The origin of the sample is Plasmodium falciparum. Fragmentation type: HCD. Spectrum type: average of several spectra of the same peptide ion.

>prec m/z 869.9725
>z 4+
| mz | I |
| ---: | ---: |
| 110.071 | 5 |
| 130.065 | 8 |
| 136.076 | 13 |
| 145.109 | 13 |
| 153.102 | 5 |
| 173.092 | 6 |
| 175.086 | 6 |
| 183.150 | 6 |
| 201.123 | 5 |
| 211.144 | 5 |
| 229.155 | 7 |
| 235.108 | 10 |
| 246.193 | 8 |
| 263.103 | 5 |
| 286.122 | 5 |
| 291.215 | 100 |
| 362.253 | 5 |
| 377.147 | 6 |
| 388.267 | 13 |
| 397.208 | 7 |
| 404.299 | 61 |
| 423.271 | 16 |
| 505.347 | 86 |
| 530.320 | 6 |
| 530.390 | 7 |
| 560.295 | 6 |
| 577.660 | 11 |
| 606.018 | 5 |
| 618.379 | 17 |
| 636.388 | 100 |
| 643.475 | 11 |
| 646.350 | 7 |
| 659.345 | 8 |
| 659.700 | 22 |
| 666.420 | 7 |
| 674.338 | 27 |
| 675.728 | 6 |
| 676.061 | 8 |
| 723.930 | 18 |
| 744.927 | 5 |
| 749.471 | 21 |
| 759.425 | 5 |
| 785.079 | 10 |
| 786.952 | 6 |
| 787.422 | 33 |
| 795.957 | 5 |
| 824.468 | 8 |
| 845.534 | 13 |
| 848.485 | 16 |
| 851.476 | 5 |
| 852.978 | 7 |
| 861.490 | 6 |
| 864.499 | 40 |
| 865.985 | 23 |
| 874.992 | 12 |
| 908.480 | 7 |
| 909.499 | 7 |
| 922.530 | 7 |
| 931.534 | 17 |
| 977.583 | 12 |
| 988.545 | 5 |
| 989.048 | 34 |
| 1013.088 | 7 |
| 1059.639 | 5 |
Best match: [iTRAQ4plex]-K[iTRAQ4plex]IISDVDK[iTRAQ4plex]DGSGTIDFNDFLDIMTIK[iTRAQ4plex]
ID confidence: firm, 99%
Not ruled out: n/a
Mods: an iTRAQ 4-plex tag on the N-terminus, an iTRAQ 4-plex tag on K1, an iTRAQ 4-plex tag on K8 and an iTRAQ 4-plex tag on K26
Elemental formula: C144[13C]12H254N34[15N]4O48S
Theoretical neutral mass: 3475.8607 Da
Fragment matches: 291.22 (y1); 404.30 (y2); 505.35 (y3); 636.39 (y4); 749.47 (y5); 864.50 (y6); 977.58 (y7); 530.39 (b2); 643.48 (b3); 845.53 (b5); 423.27 (b5++); 1059.64 (b7); 530.32 (b7++); 666.42 (b8++); 723.93 (b9++); 795.96 (b11++); 824.47 (b12++); 874.99 (b13++); 931.53 (b14++); 989.05 (b15++); 659.70 (b15+++); 785.08 (b18+++); 618.38 (y4-H2O); 786.95 (b11-H2O++); 865.99 (b13-H2O++); 922.53 (b14-H2O++); 201.12 (IS internal); 235.11 (DF-CO internal); 263.10 (DF internal); 377.15 (DFN internal); 145.11 (intact tag)